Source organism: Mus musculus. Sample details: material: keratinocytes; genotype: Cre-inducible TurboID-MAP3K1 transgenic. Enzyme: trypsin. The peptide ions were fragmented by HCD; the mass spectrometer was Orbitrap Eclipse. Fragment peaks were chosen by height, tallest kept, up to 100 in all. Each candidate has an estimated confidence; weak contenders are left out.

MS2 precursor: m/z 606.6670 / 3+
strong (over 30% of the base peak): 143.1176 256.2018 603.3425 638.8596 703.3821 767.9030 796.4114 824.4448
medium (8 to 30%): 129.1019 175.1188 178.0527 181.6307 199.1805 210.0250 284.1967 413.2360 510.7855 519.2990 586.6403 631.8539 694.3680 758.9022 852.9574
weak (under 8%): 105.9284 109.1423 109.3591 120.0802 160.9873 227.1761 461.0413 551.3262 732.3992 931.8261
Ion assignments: y1 +R (175.1188), y9^2+ (519.2990), y11^2+ +PA (603.3425), y12^2+ +A (638.8596), y13^2+ +E (703.3821), y14^2+ +E (767.9030), y15^2+ +I (824.4448), b2 +(+57.02)-II (284.1967), b3 +E (413.2360), y9-NH3^2+ (510.7855), y14-H2O^2+ (758.9022), a1 (143.1176), a2 (256.2018)
Hits:
1. (+57.02)-IIEEAPAPGINPEVRR (prob. 0.35)